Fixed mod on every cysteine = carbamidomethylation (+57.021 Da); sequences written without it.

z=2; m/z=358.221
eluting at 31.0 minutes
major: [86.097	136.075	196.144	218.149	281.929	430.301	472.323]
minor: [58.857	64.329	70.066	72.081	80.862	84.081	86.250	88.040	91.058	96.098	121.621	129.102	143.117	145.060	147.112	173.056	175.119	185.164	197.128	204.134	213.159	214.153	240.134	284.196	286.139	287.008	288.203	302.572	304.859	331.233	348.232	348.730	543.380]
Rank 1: DGLVLAK, 98%
Modified residues: none
Formula: C32H58N8O10
Calculated mass: 714.4276 Da
Source protein: Fimbrin (ASPBRDRAFT_59044, A0A1L9U7G7)
Species: Aspergillus brasiliensis
Observed mass: 714.427 Da
Order not fixed by the main ion series: D1-G2
Assignments: Imm-V 72.081, Imm-K-NH3 84.081, Imm-L/I 86.097, a1 88.040, y1-H2O 129.102, a2 145.060, y1 147.112, b2 173.056, int. LV-CO 185.164, int. LV 213.159, y2 218.149, int. VLA 284.196, b3 286.139, y3 331.233, y4 430.301, y5 543.380

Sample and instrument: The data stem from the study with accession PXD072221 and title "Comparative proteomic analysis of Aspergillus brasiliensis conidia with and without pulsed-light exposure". Organism(s): Aspergillus brasiliensis CBS 101740. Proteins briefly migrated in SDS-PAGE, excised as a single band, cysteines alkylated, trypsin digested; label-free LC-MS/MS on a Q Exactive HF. Proteins were subjected to digestion with trypsin. Measured on Q Exactive HF.